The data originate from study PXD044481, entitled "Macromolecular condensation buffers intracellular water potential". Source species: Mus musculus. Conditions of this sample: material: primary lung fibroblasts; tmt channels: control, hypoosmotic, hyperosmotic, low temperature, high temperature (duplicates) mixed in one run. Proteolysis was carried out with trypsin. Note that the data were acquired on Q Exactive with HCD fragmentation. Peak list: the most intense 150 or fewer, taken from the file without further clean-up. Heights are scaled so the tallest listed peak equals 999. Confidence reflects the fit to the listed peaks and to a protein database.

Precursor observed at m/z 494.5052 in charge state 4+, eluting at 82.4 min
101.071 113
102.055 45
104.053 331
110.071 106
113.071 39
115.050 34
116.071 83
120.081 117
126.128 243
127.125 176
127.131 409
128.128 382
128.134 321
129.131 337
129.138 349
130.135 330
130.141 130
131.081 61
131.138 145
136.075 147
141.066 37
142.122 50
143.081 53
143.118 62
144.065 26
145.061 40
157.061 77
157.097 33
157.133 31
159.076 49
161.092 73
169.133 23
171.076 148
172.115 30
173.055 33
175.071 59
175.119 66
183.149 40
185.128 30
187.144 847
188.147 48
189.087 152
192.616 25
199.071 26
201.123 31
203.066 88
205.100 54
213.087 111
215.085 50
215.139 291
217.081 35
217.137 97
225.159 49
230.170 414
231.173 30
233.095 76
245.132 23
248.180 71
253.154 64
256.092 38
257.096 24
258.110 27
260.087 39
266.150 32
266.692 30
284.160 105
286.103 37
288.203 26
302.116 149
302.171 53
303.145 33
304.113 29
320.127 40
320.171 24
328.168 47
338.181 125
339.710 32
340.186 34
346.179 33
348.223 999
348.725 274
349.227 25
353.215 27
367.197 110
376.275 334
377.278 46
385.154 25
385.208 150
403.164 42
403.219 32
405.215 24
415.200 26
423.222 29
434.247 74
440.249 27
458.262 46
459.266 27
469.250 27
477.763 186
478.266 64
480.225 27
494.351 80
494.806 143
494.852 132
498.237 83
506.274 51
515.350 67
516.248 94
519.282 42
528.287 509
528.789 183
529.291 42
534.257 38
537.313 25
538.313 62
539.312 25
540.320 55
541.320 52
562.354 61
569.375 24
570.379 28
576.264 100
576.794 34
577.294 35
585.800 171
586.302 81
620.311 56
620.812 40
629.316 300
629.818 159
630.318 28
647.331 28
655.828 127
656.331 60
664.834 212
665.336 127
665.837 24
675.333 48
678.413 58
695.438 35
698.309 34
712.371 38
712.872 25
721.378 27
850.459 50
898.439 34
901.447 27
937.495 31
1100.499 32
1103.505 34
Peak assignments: 104.053 imm M; 126.128 reporter; 127.125 reporter; 127.131 reporter; 128.128 reporter; 128.134 reporter; 129.131 reporter; 129.138 reporter; 130.135 reporter; 130.141 reporter; 131.081 int. AS-CO; 131.138 reporter; 136.075 imm Y; 141.066 int. AS-H2O; 145.061 int. SG; 157.133 int. IA-CO; 159.076 int. AS; 161.092 int. ST-CO; 171.076 int. ST-H2O; 173.055 int. GD; 175.071 int. SD-CO; 185.128 int. IA; 187.144 a2; 188.147 a2 13C; 189.087 int. ST; 199.071 int. DT-H2O; 201.123 int. LS; 203.066 int. SD; 205.100 int. TM-CO; 215.085 int. TM-H2O; 215.139 b2; 217.081 int. DT; 217.137 int. MI-CO; 230.170 cleaved tag; 231.173 cleaved tag 13C; 233.095 int. TM; 245.132 int. MI; 260.087 int. SGD; 266.692 y2^2; 284.160 b3-H2O; 286.103 int. SDT-H2O; 302.116 int. STM-H2O; 302.171 b3; 304.113 int. SDT; 320.127 int. STM; 320.171 int. YR; 328.168 int. TMI-H2O; 339.710 y3-NH3^2; 346.179 int. TMI; 348.223 y3^2; 348.725 y3^2 13C; 349.227 y3^2 13C2; 376.275 y1; 377.278 y1 13C; 385.208 b4-H2O; 403.219 b4; 434.247 y5^2; 469.250 y6-NH3^2; 477.763 y6^2; 478.266 y6^2 13C; 515.350 y2-NH3; 516.248 b5-H2O; 519.282 y7-H2O^2; 528.287 y7^2; 528.789 y7^2 13C; 529.291 y7^2 13C2; 534.257 b5; 576.794 y8-H2O^2; 577.294 y8-H2O^2 13C; 585.800 y8^2; 586.302 y8^2 13C; 620.311 y9-H2O^2; 620.812 y9-H2O^2 13C; 629.316 y9^2; 629.818 y9^2 13C; 630.318 y9^2 13C2; 655.828 y10-H2O^2; 656.331 y10-H2O^2 13C; 664.834 y10^2; 665.336 y10^2 13C; 665.837 y10^2 13C2; 678.413 y3-NH3; 695.438 y3; 712.371 y11-H2O^2; 712.872 y11-H2O^2 13C; 721.378 y11^2; 850.459 y5-NH3
Hits:
1. TLSTMIASDTSGDYRK(tmt), 0.99
Calculated monoisotopic mass: 1973.9931 Da
Intensity explained: 78%
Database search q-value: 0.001
Observed mass: 1973.992 Da
Stretches of unproven order: T1-L2, G12-D13